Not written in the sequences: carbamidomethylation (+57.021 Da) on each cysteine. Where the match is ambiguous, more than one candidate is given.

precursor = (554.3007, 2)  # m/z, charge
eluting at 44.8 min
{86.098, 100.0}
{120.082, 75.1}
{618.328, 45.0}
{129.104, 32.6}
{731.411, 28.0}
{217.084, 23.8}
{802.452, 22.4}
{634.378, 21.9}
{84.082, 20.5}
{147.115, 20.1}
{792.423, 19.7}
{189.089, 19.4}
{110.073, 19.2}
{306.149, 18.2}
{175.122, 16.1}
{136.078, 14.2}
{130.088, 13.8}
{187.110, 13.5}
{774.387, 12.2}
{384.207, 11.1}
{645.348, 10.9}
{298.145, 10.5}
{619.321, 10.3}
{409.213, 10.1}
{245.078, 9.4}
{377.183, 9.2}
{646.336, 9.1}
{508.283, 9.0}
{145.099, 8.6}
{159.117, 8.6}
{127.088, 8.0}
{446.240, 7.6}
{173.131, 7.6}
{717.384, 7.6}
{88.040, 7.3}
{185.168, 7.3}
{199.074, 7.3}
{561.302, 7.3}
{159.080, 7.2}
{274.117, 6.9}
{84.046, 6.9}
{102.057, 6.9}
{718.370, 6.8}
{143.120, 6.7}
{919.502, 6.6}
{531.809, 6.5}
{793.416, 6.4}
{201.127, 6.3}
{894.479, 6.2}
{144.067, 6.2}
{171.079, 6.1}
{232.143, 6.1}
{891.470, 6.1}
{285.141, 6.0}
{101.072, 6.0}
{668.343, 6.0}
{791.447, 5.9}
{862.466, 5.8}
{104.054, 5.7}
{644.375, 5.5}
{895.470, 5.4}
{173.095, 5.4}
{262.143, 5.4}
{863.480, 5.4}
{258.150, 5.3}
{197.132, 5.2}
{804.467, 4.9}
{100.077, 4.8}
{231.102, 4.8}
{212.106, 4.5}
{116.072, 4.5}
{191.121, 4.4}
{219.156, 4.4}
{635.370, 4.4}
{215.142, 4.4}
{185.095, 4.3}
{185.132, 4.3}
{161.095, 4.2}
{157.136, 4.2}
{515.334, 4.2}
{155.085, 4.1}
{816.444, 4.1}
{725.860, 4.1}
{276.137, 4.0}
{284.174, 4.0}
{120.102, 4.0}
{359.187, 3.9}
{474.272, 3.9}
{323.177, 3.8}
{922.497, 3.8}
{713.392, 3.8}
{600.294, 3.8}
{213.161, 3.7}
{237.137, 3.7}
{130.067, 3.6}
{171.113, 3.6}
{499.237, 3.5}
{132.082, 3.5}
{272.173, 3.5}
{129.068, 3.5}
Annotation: y1 +R (175.12); y2 +G (232.14); y4 +IE (474.27); y5 +S (561.30); y6 +G (618.33); y7 +L (731.41); y8 +A (802.45); b2 +TG (159.08); b3 +F (306.15); b4 +A (377.18); int. LGS (258.15); int. GFA (276.14); imm. E-18 (84.05); imm. L/I (86.10); imm. E (102.06); imm. F (120.08)
Top candidate: TGFALGSIEGR (prob. 99%)
Molecular formula: C48H78N14O16; Matched intensity: 36%; Source protein: mRNA export factor RAE1 (RAE1, P78406); Organism: Homo sapiens; Residues the ladder does not order: T1-G2, I8-E9

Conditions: This sample is of Homo sapiens origin. Conditions of this sample: strain: HK-2; material: cells; treatment: sodium oxalate. Peptides were produced with trypsin as the protease. Acquired on Q Exactive with HCD.